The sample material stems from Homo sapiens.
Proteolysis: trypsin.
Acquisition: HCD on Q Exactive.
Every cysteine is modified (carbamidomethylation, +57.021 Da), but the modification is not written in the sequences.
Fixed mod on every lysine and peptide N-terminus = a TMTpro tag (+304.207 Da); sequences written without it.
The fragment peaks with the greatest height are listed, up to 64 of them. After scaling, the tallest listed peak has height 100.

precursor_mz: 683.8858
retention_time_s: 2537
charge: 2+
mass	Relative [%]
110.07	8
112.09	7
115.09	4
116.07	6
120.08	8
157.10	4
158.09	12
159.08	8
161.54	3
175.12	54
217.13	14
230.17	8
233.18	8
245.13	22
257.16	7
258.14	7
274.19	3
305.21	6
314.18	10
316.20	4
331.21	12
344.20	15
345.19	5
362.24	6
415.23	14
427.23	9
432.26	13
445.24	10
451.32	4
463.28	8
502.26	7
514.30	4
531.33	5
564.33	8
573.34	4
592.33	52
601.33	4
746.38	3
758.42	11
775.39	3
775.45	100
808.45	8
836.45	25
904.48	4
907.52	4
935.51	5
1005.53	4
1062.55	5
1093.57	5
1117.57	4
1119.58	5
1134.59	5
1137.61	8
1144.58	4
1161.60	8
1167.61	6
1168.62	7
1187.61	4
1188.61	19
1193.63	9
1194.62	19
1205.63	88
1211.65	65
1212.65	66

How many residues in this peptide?
10 amino acid residues.

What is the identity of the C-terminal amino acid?
Arginine, written R.

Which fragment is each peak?
- immonium R-NH3, 112.09
- immonium F, 120.08
- int. GV, 157.10
- y1-NH3, 158.09
- int. TG, 159.08
- y1, 175.12
- int. PF-CO, 217.13
- int. PF, 245.13
- y2-NH3, 257.16
- int. VTG, 258.14
- y2, 274.19
- tag ion, 305.21
- y3-NH3, 314.18
- y3, 331.21
- int. PFV, 344.20
- b1, 362.24
- y4-NH3, 415.23
- y4, 432.26
- int. PFVT, 445.24
- b2, 463.28
- int. PFVTG, 502.26
- y5-NH3, 514.30
- y5, 531.33
- a3, 564.33
- b3, 592.33
- int. PFVTGV, 601.33
- y7-NH3, 758.42
- y7, 775.45
- a5, 808.45
- b5, 836.45
- y8, 904.48
- a6, 907.52
- b6, 935.51
- y9, 1005.53

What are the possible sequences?
GTEPFVTGVR, probability 99%

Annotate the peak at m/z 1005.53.
Peak at m/z 1005.53, assigned y9: the last 9 residues (TEPFVTGVR), charge 1+.